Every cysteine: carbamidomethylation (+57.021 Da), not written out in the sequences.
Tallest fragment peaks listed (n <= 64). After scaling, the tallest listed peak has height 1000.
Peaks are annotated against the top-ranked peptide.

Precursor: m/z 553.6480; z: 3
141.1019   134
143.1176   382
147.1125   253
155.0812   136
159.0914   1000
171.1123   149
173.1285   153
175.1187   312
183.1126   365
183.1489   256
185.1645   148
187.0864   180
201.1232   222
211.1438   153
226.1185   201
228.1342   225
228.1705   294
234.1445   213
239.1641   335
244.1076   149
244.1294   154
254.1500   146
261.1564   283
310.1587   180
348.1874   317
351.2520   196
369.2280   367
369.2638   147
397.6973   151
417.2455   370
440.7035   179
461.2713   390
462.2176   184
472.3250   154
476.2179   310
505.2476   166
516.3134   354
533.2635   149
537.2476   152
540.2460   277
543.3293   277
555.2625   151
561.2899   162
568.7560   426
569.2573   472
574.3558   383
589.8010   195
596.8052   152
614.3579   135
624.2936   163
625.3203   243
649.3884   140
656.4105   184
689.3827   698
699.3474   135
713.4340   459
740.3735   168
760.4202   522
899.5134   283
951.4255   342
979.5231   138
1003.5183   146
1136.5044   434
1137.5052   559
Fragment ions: 147.1125 is y1; 159.0914 is imm(W); 234.1445 is y2; 348.1874 is y3; 461.2713 is y4; 543.3293 is b5; 574.3558 is y5; 656.4105 is b6; 689.3827 is y6; 713.4340 is b7; 760.4202 is y7; 899.5134 is b8; 1003.5183 is y9
Assignment: KPGIFLGWADLLNSK
Assignment confidence: 99%
Next best: none
Mods: none | Elemental formula: C79H123N19O20 | Monoisotopic mass: 1657.9192 Da | Matched intensity: 30% | Cleavages seen: 10 of 14 | Neutral mass: 1657.922 Da | Order not shown by the fragments: K1-F5

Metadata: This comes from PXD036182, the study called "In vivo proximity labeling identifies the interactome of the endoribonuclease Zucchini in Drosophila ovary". Sample organism: Drosophila melanogaster. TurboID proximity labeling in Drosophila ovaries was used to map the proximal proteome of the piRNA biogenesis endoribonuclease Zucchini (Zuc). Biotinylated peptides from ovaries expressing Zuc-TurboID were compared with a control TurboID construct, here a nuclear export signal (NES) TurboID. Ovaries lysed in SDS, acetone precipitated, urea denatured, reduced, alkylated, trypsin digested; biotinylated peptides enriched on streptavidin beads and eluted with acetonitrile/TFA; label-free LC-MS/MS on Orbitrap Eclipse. Experimental condition: material: ovary; genotype: transgenic Zucchini-TurboID; treatment: bait: Zucchini-TurboID; extract: streptavidin-enriched biotinylated peptides. Protein cleavage by trypsin. Tandem mass spectra were obtained on Orbitrap Eclipse by means of HCD fragmentation.